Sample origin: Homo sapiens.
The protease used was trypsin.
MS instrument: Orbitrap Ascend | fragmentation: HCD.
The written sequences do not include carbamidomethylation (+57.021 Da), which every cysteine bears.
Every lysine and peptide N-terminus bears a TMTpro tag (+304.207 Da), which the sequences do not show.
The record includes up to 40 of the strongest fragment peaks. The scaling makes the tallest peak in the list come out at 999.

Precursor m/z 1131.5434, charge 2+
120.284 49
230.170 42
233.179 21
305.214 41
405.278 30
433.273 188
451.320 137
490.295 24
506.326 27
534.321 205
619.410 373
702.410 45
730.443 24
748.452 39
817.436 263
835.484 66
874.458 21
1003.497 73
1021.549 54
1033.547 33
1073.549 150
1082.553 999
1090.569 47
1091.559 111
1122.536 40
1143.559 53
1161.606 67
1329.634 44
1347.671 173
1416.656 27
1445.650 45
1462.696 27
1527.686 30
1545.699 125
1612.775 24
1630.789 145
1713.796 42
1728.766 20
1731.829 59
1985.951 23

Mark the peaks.
1082.553 p-98^2, 619.410 y(3), 817.436 b(5), 534.321 b(2), 433.273 b(1), 1347.671 y(11)-98, 1630.789 y(14)-98, 451.320 y(1), 1545.699 b(13)-98, 1003.497 b(7), 1161.606 y(9)-98, 835.484 y(5), 1731.829 y(15)-98, 1021.549 y(7), 1143.559 b(9)-98, 1090.569 y(8)-98, 702.410 b(4), 1445.650 y(11), 1329.634 b(11)-98, 1713.796 b(15)-98, 305.214 cleaved tag, 1122.536 p-18^2, 748.452 y(4), 405.278 a(1), 1462.696 y(12)-98, 1416.656 b(12)-98, 506.326 a(2), 730.443 y(4)-18, 874.458 b(6), 1728.766 y(14)

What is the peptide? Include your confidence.
#1 QTPADGEAS(+79.97)GESEPAK 0.99

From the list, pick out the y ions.
y1, y3, y4, y5, y7, y11 and y14.